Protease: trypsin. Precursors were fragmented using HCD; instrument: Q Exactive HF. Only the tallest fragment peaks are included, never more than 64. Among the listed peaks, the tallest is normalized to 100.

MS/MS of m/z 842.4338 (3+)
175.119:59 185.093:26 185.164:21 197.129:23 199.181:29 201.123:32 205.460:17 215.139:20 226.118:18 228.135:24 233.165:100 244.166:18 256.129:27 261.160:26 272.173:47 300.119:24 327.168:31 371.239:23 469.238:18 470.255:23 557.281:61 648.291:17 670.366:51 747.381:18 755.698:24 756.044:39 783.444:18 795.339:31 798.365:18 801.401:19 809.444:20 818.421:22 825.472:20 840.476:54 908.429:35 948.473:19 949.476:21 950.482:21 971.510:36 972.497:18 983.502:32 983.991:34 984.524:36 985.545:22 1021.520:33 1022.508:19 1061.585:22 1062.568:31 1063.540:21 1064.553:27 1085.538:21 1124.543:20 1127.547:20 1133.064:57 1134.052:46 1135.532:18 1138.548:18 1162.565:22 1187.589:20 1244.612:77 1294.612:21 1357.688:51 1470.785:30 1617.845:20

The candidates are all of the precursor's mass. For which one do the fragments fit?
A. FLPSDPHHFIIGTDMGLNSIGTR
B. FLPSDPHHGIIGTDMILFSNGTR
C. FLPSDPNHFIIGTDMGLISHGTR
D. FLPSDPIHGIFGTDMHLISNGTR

Final answer: C, FLPSDPNHFIIGTDMGLISHGTR. Series b and y, matched ions: 5 for A, 4 for B, 16 for C and 5 for D.

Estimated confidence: probable, 90%
Annotated peaks:
175.119 y_1
185.093 PS internal
201.123 IS internal
233.165 a_2
261.160 b_2
300.119 PSD internal
327.168 y_6-NH3(2+)
470.255 y_4
557.281 y_5
670.366 y_6
783.444 y_7
840.476 y_8
908.429 b_8
971.510 y_9
983.502 y_18(2+)
1124.543 y_21-NH3(2+)
1133.064 y_21(2+)
1187.589 y_11
1244.612 y_12
1357.688 y_13
1470.785 y_14
1617.845 y_15